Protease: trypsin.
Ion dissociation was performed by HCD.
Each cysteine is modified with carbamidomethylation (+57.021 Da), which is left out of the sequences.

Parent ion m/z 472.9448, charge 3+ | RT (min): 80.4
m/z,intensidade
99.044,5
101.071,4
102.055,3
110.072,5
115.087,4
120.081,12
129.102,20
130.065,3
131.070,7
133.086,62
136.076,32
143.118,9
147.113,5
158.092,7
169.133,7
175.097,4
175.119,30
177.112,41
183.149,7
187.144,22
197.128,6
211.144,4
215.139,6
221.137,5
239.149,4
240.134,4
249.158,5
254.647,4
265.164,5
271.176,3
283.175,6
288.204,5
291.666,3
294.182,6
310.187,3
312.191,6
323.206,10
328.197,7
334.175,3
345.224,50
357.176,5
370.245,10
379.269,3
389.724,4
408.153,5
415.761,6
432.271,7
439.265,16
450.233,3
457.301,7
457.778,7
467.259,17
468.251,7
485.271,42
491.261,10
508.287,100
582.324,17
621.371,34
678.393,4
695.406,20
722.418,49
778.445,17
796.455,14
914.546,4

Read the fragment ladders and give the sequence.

A precursor at m/z 472.9448 with charge 3+ means a neutral mass of 1415.813 Da.

y ladder, starting at 19.018 for water plus a proton, read from the C-terminus:
y1 175.119: +156.101 = R
y2 288.204: +113.085 = L/I
y3 345.224: +57.020 = G
y4 508.287: +163.063 = Y
y5 621.371: +113.084 = L/I
y6 722.418: +101.047 = T
From the final y ion to the whole peptide (MH+): 694.40 = an unresolved gap

Take a proton (1.007) as the start and read the b series from the N-terminus:
b ion 370.245: +369.238 = an unresolved gap
b ion 485.271: +115.026 = D
b ion 582.324: +97.053 = P
b ion 695.406: +113.082 = L/I
b ion 796.455: +101.049 = T

Sequence with mass gaps: <gap 369.238>DPLTLYGLR. Each L may be isoleucine.

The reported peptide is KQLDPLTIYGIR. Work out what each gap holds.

369.238: KQL, 369.238 by calculation
Peptide mass: 1415.814 Da (calculated).

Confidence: 0.99
Ion assignments:
| m/z | ion |
|---|---|
| 101.071 | imm Q |
| 120.081 | b2-H2O^2 |
| 136.076 | imm Y |
| 158.092 | y1-NH3 |
| 175.119 | y1 |
| 177.112 | b3-NH3^2 |
| 183.149 | internal-PL-CO |
| 187.144 | internal-LT-CO |
| 197.128 | internal-LT-H2O |
| 211.144 | internal-PL |
| 215.139 | internal-LT |
| 239.149 | b2-H2O |
| 240.134 | b2-NH3 |
| 254.647 | y4^2 |
| 271.176 | y2-NH3 |
| 288.204 | y2 |
| 291.666 | b5^2 |
| 294.182 | internal-PLT-H2O |
| 312.191 | internal-PLT |
| 328.197 | y3-NH3 |
| 334.175 | internal-IYG |
| 345.224 | y3 |
| 357.176 | internal-QLD |
| 370.245 | b3 |
| 389.724 | b7-H2O^2 |
| 457.778 | y8-H2O^2 |
| 467.259 | b4-H2O |
| 485.271 | b4 |
| 491.261 | y4-NH3 |
| 508.287 | y4 |
| 582.324 | b5 |
| 621.371 | y5 |
| 695.406 | b6 |
| 722.418 | y6 |
| 778.445 | b7-H2O |
| 796.455 | b7 |
| 914.546 | y8-H2O |